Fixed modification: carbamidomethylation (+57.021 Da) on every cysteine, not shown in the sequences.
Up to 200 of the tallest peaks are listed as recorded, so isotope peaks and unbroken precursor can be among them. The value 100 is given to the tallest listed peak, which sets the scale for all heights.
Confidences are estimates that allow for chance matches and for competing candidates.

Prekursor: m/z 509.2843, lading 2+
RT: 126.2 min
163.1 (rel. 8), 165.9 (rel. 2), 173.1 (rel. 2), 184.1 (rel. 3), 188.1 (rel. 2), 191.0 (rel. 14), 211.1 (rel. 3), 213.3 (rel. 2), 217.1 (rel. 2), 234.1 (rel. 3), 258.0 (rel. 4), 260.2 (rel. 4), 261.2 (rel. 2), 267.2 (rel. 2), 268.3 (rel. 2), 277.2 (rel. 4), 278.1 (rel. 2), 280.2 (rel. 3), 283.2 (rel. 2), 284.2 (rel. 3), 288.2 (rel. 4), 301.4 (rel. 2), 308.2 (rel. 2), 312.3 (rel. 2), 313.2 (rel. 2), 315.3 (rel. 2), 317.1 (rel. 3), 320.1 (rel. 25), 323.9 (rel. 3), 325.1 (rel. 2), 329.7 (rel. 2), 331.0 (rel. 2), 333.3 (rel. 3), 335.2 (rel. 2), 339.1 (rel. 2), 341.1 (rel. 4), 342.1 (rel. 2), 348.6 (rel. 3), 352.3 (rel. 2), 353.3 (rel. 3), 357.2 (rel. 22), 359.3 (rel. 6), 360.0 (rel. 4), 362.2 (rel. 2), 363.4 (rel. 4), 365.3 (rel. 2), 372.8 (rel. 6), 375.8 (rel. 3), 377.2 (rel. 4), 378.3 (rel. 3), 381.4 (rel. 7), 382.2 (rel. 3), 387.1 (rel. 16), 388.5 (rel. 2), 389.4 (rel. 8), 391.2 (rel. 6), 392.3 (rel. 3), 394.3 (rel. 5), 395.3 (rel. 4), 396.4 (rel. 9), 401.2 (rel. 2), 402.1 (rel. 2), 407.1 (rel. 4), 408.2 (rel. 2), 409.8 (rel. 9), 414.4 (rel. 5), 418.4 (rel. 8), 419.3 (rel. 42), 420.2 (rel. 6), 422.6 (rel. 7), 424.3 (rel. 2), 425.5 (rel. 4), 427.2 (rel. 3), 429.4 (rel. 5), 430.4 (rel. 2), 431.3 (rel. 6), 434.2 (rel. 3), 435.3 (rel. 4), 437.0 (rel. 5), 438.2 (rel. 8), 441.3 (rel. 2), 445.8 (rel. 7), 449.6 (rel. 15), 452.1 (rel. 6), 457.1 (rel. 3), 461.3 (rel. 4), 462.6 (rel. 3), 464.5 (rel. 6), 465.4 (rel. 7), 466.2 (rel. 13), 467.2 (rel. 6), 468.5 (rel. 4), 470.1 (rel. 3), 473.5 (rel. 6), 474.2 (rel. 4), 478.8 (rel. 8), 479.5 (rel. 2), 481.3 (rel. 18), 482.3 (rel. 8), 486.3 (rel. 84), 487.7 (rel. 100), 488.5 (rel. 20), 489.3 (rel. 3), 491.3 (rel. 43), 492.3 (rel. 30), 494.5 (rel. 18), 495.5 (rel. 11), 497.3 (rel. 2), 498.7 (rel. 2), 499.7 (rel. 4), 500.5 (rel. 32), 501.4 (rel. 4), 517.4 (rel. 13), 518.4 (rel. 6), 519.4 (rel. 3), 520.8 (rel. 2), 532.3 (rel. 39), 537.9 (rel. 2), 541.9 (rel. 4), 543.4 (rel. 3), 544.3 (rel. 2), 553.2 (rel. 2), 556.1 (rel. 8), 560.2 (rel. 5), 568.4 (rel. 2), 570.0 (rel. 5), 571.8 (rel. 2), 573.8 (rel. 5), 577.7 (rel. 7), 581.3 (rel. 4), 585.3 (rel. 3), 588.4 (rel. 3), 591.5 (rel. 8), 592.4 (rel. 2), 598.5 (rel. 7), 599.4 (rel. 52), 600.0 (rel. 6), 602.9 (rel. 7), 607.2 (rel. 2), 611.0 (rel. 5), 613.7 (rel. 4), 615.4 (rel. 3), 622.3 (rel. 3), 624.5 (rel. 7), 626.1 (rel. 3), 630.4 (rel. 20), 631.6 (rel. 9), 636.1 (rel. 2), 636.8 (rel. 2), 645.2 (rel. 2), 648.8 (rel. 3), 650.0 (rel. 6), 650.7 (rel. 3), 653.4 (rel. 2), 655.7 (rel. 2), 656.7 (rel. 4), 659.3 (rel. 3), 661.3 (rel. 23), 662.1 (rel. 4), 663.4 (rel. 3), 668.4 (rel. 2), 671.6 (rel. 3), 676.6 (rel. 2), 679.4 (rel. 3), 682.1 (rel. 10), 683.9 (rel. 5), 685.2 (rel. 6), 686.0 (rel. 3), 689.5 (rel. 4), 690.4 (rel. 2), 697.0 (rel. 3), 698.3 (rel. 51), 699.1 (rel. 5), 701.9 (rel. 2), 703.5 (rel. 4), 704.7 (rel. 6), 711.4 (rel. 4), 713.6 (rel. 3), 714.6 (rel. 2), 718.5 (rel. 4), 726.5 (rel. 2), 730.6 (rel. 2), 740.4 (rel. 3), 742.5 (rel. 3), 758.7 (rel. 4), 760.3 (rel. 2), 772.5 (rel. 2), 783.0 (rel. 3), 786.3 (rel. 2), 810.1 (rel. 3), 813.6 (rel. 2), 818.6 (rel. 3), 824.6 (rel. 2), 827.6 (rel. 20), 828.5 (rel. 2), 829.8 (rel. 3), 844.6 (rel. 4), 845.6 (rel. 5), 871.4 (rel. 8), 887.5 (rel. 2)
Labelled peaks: 260.2 = y2; 357.2 = y3; 486.3 = y4; 599.4 = y5; 698.3 = y6; 827.6 = y7; 191.0 = b1; 320.1 = b2; 419.3 = b3; 532.3 = b4; 661.3 = b5; 871.4 = b7; 401.2 = b3-H2O; 740.4 = b6-H2O; 163.1 = a1; 391.2 = a3; 500.5 = precursor-H2O^2; 420.2 = b3 iso1; 662.1 = b5 iso1; 699.1 = y6 iso1; 828.5 = y7 iso1
Proposed peptide: [Carbamyl]-FEVLEPLK (prob. 0.90)
Mods: carbamylation on the N-terminus
Molecular formula: C48H76N10O14
Calculated mass: 1016.5542 Da
Mass error: -0.2 ppm
Backbone bonds with an ion: 7 of 7
Observed mass: 1016.554 Da

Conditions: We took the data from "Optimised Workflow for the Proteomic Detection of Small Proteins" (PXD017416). Source species: Bacillus subtilis subsp. subtilis str. 168. Conditions of this sample: strain: 168 trp+; material: cells; extract: Lys-C digest; method: LTQ Orbitrap Elite, CID. The fragmentation method was CID. Low-resolution MS/MS; allow 0.5 m/z on fragment masses.